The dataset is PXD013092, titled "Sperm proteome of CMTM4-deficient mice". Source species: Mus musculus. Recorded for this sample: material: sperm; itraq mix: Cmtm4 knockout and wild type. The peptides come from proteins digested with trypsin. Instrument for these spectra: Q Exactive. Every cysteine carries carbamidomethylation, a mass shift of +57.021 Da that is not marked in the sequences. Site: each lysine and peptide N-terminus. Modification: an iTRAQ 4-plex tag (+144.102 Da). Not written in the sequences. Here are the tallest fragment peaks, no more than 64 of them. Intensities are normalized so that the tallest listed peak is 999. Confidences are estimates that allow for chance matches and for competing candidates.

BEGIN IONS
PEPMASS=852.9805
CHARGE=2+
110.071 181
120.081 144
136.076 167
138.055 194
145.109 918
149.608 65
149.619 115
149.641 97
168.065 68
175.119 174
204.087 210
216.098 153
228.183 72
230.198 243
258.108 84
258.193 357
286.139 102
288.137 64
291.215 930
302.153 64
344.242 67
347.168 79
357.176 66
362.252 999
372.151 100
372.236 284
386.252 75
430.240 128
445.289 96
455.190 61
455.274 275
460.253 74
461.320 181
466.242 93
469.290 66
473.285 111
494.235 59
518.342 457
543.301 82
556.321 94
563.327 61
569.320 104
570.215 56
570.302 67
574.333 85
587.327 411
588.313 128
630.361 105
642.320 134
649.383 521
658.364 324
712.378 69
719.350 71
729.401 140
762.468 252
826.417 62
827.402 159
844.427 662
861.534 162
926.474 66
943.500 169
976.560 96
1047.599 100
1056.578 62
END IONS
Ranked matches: {"INTNAADVIMGVAK": 0.99}
Formula: C68[13C]6H129N19[15N]2O22S
Mass error: -1.1 ppm
Intensity explained: 75%
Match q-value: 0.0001
Organism: Mus musculus
Neutral mass: 1703.946 Da
Order not shown by the fragments: none
Peaks accounted for:
291.215	y1
362.252	y2
461.320	y3
518.342	y4
649.383	y5
762.468	y6
861.534	y7
976.560	y8
1047.599	y9
258.193	b1
372.236	b2
473.285	b3
587.327	b4
658.364	b5
729.401	b6
844.427	b7
943.500	b8
1056.578	b9
455.274	b3-H2O
569.320	b4-H2O
570.302	b4-NH3
712.378	b6-NH3
826.417	b7-H2O
827.402	b7-NH3
926.474	b8-NH3
230.198	a1
344.242	a2
445.289	a3
216.098	internal NT
258.108	internal AAD
286.139	internal ADV
288.137	internal MGV
302.153	internal IMG
357.176	internal AADV
372.151	internal NAAD
145.109	cleaved tag